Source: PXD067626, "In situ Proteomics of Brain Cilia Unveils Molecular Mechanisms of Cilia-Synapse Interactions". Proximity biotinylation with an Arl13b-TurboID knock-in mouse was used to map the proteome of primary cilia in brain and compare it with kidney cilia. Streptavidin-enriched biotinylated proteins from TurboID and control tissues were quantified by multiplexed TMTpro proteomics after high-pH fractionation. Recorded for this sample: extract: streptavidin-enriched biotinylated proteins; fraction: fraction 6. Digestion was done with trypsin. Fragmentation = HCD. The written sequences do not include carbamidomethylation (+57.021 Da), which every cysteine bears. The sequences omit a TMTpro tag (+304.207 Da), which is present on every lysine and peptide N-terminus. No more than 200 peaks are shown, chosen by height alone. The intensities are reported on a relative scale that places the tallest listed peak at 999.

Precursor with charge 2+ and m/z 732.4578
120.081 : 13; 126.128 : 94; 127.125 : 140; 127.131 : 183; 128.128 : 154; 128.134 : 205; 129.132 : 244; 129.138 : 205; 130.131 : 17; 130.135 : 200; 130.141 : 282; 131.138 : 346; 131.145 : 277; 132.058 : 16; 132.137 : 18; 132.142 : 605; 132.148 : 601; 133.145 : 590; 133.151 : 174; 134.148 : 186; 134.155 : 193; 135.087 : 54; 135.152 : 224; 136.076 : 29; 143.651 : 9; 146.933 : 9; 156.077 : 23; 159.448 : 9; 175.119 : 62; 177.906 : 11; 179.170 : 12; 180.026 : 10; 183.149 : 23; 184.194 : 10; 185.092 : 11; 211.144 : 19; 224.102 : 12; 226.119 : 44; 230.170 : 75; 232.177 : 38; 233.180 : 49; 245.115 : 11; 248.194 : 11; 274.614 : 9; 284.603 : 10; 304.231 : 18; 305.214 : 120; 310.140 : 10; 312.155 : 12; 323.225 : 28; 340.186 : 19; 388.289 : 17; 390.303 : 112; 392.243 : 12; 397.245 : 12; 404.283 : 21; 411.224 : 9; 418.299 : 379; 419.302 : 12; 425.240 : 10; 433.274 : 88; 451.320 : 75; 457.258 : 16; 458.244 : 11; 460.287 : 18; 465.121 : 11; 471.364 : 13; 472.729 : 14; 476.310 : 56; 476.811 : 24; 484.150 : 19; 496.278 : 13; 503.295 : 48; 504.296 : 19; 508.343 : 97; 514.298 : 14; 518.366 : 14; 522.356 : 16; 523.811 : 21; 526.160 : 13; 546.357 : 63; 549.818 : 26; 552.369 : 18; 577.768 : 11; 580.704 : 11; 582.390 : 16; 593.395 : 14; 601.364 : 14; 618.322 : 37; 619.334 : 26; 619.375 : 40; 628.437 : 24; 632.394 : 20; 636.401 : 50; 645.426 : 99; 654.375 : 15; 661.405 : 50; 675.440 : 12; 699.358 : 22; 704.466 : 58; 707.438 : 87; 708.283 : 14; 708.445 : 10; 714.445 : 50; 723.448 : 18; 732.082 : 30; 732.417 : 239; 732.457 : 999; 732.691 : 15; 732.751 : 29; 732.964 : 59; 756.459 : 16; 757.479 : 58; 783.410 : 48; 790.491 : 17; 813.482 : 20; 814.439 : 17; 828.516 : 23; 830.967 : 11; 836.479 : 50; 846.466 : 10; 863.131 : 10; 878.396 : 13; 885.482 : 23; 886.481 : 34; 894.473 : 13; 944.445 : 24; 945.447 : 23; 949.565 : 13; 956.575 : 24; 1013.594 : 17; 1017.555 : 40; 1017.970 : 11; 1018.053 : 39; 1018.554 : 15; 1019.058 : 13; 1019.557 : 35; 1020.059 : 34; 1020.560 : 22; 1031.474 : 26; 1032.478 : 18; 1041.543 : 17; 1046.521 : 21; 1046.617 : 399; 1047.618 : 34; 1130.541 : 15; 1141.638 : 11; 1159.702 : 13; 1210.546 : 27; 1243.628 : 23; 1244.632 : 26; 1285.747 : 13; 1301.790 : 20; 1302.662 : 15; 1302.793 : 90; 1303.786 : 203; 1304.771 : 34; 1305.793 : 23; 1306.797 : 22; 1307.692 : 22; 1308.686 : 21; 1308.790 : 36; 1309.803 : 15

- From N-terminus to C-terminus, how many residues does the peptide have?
  Its length is 8 residues.

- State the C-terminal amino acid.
  The residue is lysine (K).

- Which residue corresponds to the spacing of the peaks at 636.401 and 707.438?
  Peak-to-peak difference 71.037; matches alanine (A), residue mass 71.037.

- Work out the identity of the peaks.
  451.32: y1 +K | 508.34: y2 +G | 636.40: y3 +Q | 707.44: y4 +A | 836.48: y5 +E | 949.57: y6 +L | 1046.62: y7 +P | 523.81: y7++ | 418.30: b1 +L | 628.44: b3 +PL | 757.48: b4 +E | 828.52: b5 +A | 956.58: b6 +Q | 1013.59: b7 +G | 619.38: y3-NH3 | 390.30: a1 | 723.45: precursor-H2O++ | 732.46: precursor++ | 340.19: int. PLE | 411.22: int. PLEA | 305.21: tag ion | 126.13: reporter | 127.13: reporter | 127.13: reporter | 128.13: reporter | 128.13: reporter | 129.13: reporter | 129.14: reporter | 130.13: reporter | 130.14: reporter | 130.14: reporter | 131.14: reporter | 131.15: reporter | 132.14: reporter | 132.14: reporter | 132.15: reporter | 133.15: reporter | 133.15: reporter | 134.15: reporter | 134.16: reporter | 135.15: reporter | 419.30: b1 isotope | 708.45: y4 isotope | 732.96: precursor++ isotope | 1047.62: y7 isotope

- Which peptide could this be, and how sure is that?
  1. LPLEAQGK (prob. 99%)

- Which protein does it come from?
  Ubiquitin-protein ligase E3A (Ube3a, O08759), residues 311 to 318.

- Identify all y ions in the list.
  y1, y2, y3, y4, y5, y6 and y7.

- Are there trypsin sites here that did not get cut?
  It has none.